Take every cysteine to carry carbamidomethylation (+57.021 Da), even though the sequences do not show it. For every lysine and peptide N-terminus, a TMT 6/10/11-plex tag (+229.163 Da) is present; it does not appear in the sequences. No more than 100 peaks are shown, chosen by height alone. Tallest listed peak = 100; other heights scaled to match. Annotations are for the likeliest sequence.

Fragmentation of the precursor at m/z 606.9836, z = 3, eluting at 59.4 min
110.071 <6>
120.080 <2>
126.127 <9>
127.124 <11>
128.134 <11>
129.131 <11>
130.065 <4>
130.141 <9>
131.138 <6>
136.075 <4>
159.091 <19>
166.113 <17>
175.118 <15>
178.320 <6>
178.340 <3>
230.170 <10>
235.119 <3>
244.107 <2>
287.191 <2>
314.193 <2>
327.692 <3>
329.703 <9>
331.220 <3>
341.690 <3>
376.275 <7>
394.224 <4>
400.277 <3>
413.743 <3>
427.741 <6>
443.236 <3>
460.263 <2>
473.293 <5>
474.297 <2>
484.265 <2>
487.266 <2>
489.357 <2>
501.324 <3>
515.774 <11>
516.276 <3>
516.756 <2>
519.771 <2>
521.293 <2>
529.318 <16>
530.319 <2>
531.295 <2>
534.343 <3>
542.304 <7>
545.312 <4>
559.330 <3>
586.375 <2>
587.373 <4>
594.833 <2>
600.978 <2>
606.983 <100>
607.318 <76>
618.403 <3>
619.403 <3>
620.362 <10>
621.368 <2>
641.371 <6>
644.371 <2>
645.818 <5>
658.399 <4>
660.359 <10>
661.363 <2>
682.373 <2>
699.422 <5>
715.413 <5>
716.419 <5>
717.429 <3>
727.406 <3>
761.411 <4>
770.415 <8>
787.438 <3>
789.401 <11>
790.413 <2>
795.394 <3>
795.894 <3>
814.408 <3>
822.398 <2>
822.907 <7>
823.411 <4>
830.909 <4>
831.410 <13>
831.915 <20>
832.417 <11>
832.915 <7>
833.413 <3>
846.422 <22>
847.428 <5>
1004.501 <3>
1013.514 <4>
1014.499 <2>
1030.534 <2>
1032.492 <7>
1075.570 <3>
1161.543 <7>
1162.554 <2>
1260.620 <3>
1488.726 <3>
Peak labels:
m/z 175.118: y1
m/z 331.220: y2
m/z 166.113: y2 2+
m/z 460.263: y3
m/z 559.330: y4
m/z 658.399: y5
m/z 329.703: y5 2+
m/z 787.438: y6
m/z 394.224: y6 2+
m/z 487.266: y7 2+
m/z 1030.534: y8
m/z 515.774: y8 2+
m/z 645.818: y10 2+
m/z 287.191: b1
m/z 400.277: b2
m/z 529.318: b3
m/z 660.359: b4
m/z 789.401: b5
m/z 846.422: b6
m/z 1032.492: b7
m/z 1161.543: b8
m/z 1260.620: b9
m/z 1488.726: b11
m/z 822.907: b12 2+
m/z 314.193: y2-NH3
m/z 443.236: y3-NH3
m/z 542.304: y4-NH3
m/z 641.371: y5-NH3
m/z 770.415: y6-NH3
m/z 1013.514: y8-NH3
m/z 1014.499: b7-H2O
m/z 814.408: b12-NH3 2+
m/z 501.324: a3
m/z 1004.501: a7
m/z 600.978: prec-H2O 3+
m/z 606.983: prec 3+
m/z 244.107: internal-GW
m/z 159.091: imm. W
m/z 230.170: cleaved tag
m/z 126.127: tag reporter
m/z 127.124: tag reporter
m/z 128.134: tag reporter
m/z 129.131: tag reporter
m/z 130.141: tag reporter
m/z 131.138: tag reporter
m/z 516.276: y8 2+ 13C
m/z 530.319: b3 13C
m/z 607.318: prec 3+ 13C
m/z 661.363: b4 13C
m/z 823.411: b12 2+ 13C
m/z 847.428: b6 13C
m/z 1162.554: b8 13C
Best match: GLEMEGWEVVERR - 99%
Formula: C76[13C]4H128N21[15N]O24S; Calculated mass: 1817.9297 Da; Matched intensity: 71%; Bonds covered: 12 of 12; From protein: DnaJ homolog subfamily C member 11 (DNAJC11, Q9NVH1); Protein positions: 85-97; Protein's organism: Homo sapiens; Measured neutral mass: 1817.929 Da; Order not shown by the fragments: none

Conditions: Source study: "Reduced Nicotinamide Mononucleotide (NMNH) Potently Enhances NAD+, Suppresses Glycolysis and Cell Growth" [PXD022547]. The sample derives from Homo sapiens. Conditions of this sample: material: cultured cells. Proteolysis: trypsin. The peptide ions were fragmented by HCD; the mass spectrometer was Orbitrap Fusion Lumos.